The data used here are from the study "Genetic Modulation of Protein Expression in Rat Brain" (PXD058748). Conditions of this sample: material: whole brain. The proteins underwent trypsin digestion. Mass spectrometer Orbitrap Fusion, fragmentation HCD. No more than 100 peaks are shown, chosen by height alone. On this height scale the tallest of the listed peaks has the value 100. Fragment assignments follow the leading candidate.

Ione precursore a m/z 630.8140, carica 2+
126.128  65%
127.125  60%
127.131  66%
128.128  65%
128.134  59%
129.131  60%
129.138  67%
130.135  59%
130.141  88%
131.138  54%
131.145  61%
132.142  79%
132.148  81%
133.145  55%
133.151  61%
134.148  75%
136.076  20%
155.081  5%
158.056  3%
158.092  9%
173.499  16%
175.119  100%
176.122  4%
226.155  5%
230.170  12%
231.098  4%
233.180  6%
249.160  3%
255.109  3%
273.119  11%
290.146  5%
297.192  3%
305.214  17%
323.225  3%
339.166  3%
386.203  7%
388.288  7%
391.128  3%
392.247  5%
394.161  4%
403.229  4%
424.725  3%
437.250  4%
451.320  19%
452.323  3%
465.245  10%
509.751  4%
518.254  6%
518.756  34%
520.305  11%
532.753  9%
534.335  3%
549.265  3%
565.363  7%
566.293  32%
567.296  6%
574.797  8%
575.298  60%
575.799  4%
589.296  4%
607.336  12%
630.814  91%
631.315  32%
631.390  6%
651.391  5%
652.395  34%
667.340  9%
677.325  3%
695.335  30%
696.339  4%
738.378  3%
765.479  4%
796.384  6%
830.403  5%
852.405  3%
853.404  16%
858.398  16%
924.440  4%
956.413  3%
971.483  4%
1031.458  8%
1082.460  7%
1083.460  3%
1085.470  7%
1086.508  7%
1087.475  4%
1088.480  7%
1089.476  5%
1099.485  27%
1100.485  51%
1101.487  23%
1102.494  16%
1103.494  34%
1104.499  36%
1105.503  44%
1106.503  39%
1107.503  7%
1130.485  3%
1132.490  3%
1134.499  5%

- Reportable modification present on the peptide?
  Yes: a TMTpro tag on the N-terminus and carbamidomethylation on C1.

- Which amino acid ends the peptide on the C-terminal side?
  Arginine (R).

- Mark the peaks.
  175.119 y1 +R, 290.146 y2 +D, 403.229 y3 +L, 796.384 y6 +TEY, 465.245 b1 +[+304.2071]-C[+57.0215], 566.293 b2 +T, 695.335 b3 +E, 858.398 b4 +Y, 971.483 b5 +L, 1086.508 b6 +D, 158.092 y1-NH3, 273.119 y2-NH3, 386.203 y3-NH3, 549.265 y4-NH3, 339.166 y5-H2O^2+, 677.325 b3-H2O, 437.250 a1, 667.340 a3, 830.403 a4, 630.814 p^2+, 394.161 internal TEY, 136.076 imm. Y, 305.214 tag ion, 126.128 reporter ion, 127.125 reporter ion, 127.131 reporter ion, 128.128 reporter ion, 128.134 reporter ion, 129.131 reporter ion, 129.138 reporter ion, 130.135 reporter ion, 130.141 reporter ion, 131.138 reporter ion, 131.145 reporter ion, 132.142 reporter ion, 132.148 reporter ion, 133.145 reporter ion, 133.151 reporter ion, 134.148 reporter ion, 176.122 y1 isotope, 567.296 b2 isotope, 631.315 p^2+ isotope, 696.339 b3 isotope

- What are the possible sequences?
  - [+304.2071]-C[+57.0215]TEYLDR (prob. 99%)